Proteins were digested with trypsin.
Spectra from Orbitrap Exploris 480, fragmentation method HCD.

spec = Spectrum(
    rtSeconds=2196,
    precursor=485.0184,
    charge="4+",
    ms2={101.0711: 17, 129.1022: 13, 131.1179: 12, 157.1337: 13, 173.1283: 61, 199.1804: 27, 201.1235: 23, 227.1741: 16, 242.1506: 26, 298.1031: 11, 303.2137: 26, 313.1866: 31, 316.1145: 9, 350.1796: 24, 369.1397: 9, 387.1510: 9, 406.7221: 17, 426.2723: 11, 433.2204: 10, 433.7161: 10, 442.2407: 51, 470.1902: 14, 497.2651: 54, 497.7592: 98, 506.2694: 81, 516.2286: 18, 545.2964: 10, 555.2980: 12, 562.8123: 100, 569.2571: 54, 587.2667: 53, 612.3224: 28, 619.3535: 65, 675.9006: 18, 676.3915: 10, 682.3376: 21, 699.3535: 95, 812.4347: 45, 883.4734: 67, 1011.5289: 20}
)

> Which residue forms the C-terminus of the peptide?
Lysine (K).

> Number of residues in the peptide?
18 amino acid residues.

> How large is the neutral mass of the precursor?
Applying (m/z − 1.00728) × 4 yields 1936.044 Da.

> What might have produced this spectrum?
1) TVEDAAILLQAISGHDRK 0.99

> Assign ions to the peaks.
303.2137 [y2], 555.2980 [y4], 612.3224 [y5], 699.3535 [y6], 350.1796 [y6 2+], 812.4347 [y7], 406.7221 [y7 2+], 883.4734 [y8], 442.2407 [y8 2+], 1011.5289 [y9], 506.2694 [y9 2+], 562.8123 [y10 2+], 619.3535 [y11 2+], 675.9006 [y12 2+], 201.1235 [b2], 516.2286 [b5], 587.2667 [b6], 129.1022 [y1-H2O], 497.2651 [y9-H2O 2+], 497.7592 [y9-NH3 2+], 569.2571 [b6-H2O], 682.3376 [b7-H2O], 173.1283 [a2], 199.1804 [int IL-CO], 227.1741 [int IL], 242.1506 [int LQ], 298.1031 [int EDA-H2O], 313.1866 [int LQA], 316.1145 [int EDA], 387.1510 [int EDAA], 426.2723 [int LLQA], 101.0711 [imm Q]

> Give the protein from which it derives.
Glutamyl-tRNA(Gln) amidotransferase subunit A (gatA, B2UMP4), residues 211 to 228.

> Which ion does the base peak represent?
The peak at m/z 562.8123 is the ion y10 2+, which here means the last 10 residues (LQAISGHDRK), charge 2+.